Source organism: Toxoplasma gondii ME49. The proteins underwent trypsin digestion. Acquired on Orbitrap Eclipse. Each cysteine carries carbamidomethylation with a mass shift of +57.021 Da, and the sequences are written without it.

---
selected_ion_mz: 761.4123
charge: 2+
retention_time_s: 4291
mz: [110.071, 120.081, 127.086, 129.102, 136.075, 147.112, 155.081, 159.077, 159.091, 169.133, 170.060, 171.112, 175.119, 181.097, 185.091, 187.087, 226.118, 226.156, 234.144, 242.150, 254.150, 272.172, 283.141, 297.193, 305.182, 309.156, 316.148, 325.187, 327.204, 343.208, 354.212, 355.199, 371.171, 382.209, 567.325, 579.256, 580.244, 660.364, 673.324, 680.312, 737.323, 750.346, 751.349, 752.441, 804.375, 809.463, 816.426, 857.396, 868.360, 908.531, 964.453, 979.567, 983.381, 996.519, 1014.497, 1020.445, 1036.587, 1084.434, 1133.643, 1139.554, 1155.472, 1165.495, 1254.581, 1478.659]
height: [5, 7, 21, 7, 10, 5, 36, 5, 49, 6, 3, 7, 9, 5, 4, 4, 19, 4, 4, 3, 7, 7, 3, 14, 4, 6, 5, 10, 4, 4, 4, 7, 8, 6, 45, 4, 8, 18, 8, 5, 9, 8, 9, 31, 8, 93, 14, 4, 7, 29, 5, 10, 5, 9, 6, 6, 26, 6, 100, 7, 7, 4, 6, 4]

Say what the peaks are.
175.119: y1 +R, 272.172: y2 +P, 343.208: y3 +A, 752.441: y8, 809.463: y9 +G, 908.531: y10 +V, 979.567: y11 +A, 1036.587: y12 +G, 1133.643: y13 +P, 567.325: y13^2, 660.364: y14^2 +W, 185.091: b2-18, 371.171: b3-18, 127.086: internal-PG-28, 155.081: internal-PG, 171.112: internal-AV, 226.118: internal-PGA, 254.150: internal-VGP, 283.141: internal-GPGA, 325.187: internal-PGAV, 327.204: internal-AALA, 382.209: internal-PGAVG, 159.091: immonium W

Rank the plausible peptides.
TTWPGAVGPGAALAPR, probability 99%

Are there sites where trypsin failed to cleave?
No, none.

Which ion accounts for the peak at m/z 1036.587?
The identity of the m/z 1036.587 peak is y12: the last 12 residues (GAVGPGAALAPR), charge 1+.

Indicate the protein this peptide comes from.
AP2 domain transcription factor AP2XI-2 (AP2XI2, A0A125YJB8), residues 1596 to 1611.

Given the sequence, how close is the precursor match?
+0.1 ppm, based on a calculated m/z of 761.4123.